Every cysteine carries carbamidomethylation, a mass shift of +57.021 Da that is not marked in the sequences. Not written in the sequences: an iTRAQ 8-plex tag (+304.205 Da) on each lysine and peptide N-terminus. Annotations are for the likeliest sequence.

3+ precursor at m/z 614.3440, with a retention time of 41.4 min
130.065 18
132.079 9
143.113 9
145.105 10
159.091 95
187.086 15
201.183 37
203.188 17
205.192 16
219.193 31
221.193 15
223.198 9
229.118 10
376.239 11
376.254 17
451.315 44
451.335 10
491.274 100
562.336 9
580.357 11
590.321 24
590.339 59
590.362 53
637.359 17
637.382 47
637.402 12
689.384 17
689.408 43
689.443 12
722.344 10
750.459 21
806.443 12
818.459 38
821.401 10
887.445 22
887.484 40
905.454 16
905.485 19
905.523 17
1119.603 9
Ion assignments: y1 = 451.32 | y2 = 580.36 | y3 = 637.38 | y4 = 750.46 | b1 = 376.25 | b2 = 491.27 | b3 = 590.34 | b4 = 689.41 | b5 = 818.46 | b6 = 905.49 | b6-H2O = 887.48 | a3 = 562.34 | internal VE = 229.12 | immonium W = 159.09
Peptide: ADVVESWIGEK, firm, 99%
Elemental formula: C69[13C]14H133N19[15N]2O25; Precursor mass error: -4.9 ppm; Matched intensity: 56%; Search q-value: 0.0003; Organism: Felis catus; Neutral mass: 1840.010 Da; Order not fixed by the main ion series: none

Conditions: Origin (species): Felis catus. Sample conditions: time: 7 days post-infection. Digested with trypsin. Acquired on TripleTOF 5600.